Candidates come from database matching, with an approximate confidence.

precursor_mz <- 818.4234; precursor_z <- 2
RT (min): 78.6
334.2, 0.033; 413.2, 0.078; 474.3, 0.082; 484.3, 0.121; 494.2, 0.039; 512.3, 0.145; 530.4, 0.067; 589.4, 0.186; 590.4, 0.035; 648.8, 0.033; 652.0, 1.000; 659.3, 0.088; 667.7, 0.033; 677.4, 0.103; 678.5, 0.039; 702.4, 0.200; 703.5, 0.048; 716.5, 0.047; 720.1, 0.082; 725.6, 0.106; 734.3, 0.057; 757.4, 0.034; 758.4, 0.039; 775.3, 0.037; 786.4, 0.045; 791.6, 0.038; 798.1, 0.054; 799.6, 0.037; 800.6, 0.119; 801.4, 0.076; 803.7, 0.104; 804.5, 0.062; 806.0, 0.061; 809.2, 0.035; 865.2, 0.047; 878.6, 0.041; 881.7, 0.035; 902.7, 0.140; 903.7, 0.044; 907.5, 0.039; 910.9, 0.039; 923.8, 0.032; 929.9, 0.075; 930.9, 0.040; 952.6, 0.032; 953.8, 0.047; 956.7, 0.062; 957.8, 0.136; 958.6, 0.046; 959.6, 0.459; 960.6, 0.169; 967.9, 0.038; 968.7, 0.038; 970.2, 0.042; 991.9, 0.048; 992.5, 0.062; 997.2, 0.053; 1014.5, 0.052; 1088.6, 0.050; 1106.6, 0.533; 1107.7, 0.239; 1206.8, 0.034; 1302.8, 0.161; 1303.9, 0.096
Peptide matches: {"EGFPVFGSILDEVAR": 0.99}
Error: +1.1 ppm
Matched intensity: 66%
Backbone bonds with an ion: 8 of 14
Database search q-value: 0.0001
From protein: Uncharacterized protein (Tb10.61.0190, Q387Q6)
Protein positions: 552-566
Residues whose order the peaks leave open: E1-G2, P4-V5, S8-I9, E12-R15
Peak labels: 652.0 -> y(12)++ | 1106.6 -> y(10)+ | 959.6 -> y(9)+ | 1107.7 -> y(10)+ M+1 | 702.4 -> y(6)+ | 589.4 -> y(5)+ | 960.6 -> y(9)+ M+1 | 1302.8 -> y(12)+ | 512.3 -> b(5)-H2O+ | 902.7 -> y(8)+ | 725.6 -> y(13)++ | 677.4 -> b(6)+ | 1303.9 -> y(12)+ M+1 | 659.3 -> b(6)-H2O+ | 474.3 -> y(4)+ | 413.2 -> b(4)-H2O+ | 530.4 -> b(5)+ | 734.3 -> b(7)+ | 1088.6 -> y(10)-H2O+ | 703.5 -> y(6)+ M+1 | 903.7 -> y(8)+ M+1 | 678.5 -> b(6)+ M+1 | 590.4 -> y(5)+ M+1 | 334.2 -> b(3)+

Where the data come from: This sample is of Trypanosoma brucei brucei TREU927 origin. The sample was digested using trypsin. The mass spectrometer was LTQ Orbitrap Elite. Fragments were measured at unit resolution, so match them within 0.5 m/z.